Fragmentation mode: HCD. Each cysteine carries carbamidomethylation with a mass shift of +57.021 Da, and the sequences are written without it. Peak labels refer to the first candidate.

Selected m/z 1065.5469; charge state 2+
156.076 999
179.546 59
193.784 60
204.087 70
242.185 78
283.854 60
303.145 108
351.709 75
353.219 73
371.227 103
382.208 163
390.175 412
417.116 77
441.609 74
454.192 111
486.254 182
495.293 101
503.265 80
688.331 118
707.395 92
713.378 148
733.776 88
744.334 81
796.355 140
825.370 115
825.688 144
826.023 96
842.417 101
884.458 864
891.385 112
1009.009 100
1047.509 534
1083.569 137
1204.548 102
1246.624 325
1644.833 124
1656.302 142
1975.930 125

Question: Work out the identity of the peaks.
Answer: 156.076 (y1 +H), 303.145 (y2 +F), 390.175 (y3 +S), 503.265 (y4 +I), 688.331 (y6 +NA), 884.458 (y8 +PV), 1047.509 (y9 +Y), 1644.833 (y14), 1009.009 (y17 2+ +KEN(+0.98)), 242.185 (b2 +LK), 371.227 (b3 +E), 486.254 (b4 +N(+0.98)), 713.378 (b6 +NI), 842.417 (b7 +E), 1083.569 (b9 +QI), 1246.624 (b10 +Y), 353.219 (b3-H2O), 382.208 (internal PVNA), 495.293 (internal PVNAI)

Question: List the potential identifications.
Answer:
  LKEN(+0.98)NIEQIYPVNAISFH 98%

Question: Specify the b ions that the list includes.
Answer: b2, b3, b4, b6, b7, b9 and b10.

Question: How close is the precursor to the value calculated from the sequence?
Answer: Compared with the calculated m/z (1065.5469), the error amounts to 0.0 ppm.